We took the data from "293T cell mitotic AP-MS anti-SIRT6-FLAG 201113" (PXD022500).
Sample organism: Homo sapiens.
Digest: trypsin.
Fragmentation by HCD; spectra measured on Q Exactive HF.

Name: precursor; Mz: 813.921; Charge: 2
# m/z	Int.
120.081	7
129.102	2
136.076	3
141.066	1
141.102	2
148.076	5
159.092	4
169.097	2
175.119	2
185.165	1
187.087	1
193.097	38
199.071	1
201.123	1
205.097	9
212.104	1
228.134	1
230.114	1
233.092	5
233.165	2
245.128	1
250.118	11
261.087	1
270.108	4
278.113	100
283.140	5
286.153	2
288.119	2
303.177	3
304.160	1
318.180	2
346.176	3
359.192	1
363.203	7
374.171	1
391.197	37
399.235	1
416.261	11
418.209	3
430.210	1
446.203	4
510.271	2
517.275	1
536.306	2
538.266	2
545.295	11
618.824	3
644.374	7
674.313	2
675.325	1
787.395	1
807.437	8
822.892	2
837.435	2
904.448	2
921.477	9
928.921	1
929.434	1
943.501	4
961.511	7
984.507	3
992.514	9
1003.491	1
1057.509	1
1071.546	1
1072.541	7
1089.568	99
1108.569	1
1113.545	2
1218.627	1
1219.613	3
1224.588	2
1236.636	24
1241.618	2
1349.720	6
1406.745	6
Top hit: [+57.0215]-YGLFPANYVELRQ (85%)
Elemental formula: C76H111N19O21 | Backbone bonds with an ion: 10 of 12 | From protein: Src substrate cortactin (CTTN, Q14247) | Location: 538-550 | Measured neutral mass: 1625.827 Da | Order taken from the database: V9-E10, R12-Q13
Peak identities: y2 303.177, y3 416.261, y5 644.374, y6 807.437, y7 921.477, y8 992.514, y9 1089.568, y10 1236.636, y10(2+) 618.824, y11 1349.720, y12 1406.745, b2 278.113, b3 391.197, b4 538.266, y2-NH3 286.153, y3-NH3 399.235, y7-NH3 904.448, y9-NH3 1072.541, y10-H2O 1218.627, y10-NH3 1219.613, a1 193.097, a2 250.118, a3 363.203, a4 510.271, int PA-CO 141.102, int PA 169.097, int FP 245.128, int PAN 283.140, int GLF 318.180, int FPAN 430.210, int PANY 446.203, int PANYVE 674.313, imm F 120.081, imm Y 136.076